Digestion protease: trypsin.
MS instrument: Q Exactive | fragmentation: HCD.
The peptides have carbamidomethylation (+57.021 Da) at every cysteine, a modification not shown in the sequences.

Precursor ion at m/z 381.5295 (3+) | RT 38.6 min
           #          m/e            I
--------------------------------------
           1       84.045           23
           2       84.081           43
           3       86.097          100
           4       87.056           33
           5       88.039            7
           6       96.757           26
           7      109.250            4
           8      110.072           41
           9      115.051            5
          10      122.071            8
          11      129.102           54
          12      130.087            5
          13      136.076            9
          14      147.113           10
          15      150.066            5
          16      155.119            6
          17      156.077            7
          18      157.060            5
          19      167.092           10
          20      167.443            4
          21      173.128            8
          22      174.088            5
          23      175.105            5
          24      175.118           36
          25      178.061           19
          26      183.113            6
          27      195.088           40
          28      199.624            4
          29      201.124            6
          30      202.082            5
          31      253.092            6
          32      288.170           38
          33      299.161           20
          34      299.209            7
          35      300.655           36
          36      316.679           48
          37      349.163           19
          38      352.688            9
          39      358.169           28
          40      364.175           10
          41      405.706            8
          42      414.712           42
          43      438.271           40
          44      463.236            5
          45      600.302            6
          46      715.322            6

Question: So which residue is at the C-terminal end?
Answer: Arginine (R)

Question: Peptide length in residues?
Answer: Its length is 9 residues.

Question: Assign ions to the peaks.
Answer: {"84.08": "Imm-K-NH3", "86.10": "Imm-L/I", "87.06": "a1", "88.04": "Imm-D", "110.07": "Imm-H", "173.13": "int. SL-CO", "174.09": "a2", "175.12": "y1", "183.11": "int. SL-H2O", "201.12": "int. SL", "202.08": "b2", "253.09": "int. DH", "300.66": "y4^2", "349.16": "y5-H2O^2", "358.17": "y5^2", "405.71": "y6-H2O^2", "414.71": "y6^2", "463.24": "y3", "600.30": "y4", "715.32": "y5"}

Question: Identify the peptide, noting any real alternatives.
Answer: NSLIDHCKR (0.99)

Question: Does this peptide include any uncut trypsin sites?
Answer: Missed after K8; count 1.